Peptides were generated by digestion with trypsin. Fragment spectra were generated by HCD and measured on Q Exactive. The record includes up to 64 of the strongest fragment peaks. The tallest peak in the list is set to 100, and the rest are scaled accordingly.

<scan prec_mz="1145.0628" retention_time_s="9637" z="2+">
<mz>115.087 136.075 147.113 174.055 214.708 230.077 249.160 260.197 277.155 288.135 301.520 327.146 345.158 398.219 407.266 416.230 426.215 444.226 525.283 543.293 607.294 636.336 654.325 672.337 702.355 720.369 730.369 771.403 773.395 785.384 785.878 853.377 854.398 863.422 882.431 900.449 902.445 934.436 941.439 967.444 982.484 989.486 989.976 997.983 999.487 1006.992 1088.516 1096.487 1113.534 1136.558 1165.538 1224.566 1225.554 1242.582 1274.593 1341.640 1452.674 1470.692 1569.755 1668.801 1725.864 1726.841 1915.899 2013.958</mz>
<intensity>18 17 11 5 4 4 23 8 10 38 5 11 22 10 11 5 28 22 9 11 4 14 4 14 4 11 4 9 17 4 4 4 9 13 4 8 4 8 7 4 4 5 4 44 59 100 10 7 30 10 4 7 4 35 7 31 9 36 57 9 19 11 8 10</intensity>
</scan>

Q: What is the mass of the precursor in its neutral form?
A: The expression (m/z − 1.00728) × 2 evaluates to 2288.111 Da.

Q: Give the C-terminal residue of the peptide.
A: The residue is lysine (K).

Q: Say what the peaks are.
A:
y17^2: 1006.992
y8: 999.487
y13: 1569.755
y17-H2O^2: 997.983
internal PW[Trp->Kynurenin]: 288.135
y12: 1470.692
y10: 1242.582
y11: 1341.640
y9: 1113.534
a2: 249.160
internal PW[Trp->Kynurenin]G: 345.158
internal PW[Trp->Kynurenin]GV: 444.226
y15: 1725.864
y6: 773.395
imm Y: 136.075
y5: 636.336
internal PW[Trp->Kynurenin]GVVE: 672.337
y15^2: 863.422
y3: 407.266
internal PW[Trp->Kynurenin]GVV: 543.293
b6: 720.369
y1: 147.113
y18^2: 1088.516
prec-NH3^2: 1136.558
b2: 277.155
y14: 1668.801
y12-H2O: 1452.674
y2: 260.197
y16: 1915.899
y9-NH3: 1096.487
y10-H2O: 1224.566
y10-NH3: 1225.554
internal ND: 230.077
b6-H2O: 702.355
y13^2: 785.384
y7: 902.445

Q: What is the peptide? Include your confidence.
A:
1. LYPW[Trp->Kynurenin]GVVEVENPEHNDFLK - good

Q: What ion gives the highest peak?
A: The ion observed at m/z 1006.992 is y17^2. It represents the last 17 residues (PWGVVEVENPEHNDFLK), charge 2+.

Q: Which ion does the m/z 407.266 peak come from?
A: The identity of the m/z 407.266 peak is y3: the last 3 residues (FLK), charge 1+.

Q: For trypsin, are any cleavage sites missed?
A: Missed cleavages: none.

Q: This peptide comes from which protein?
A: Septin-2 (SEPTIN2, Q5ZMH1, Gallus gallus), residues 256 to 274; the same sequence is also encoded elsewhere (other genes: 9).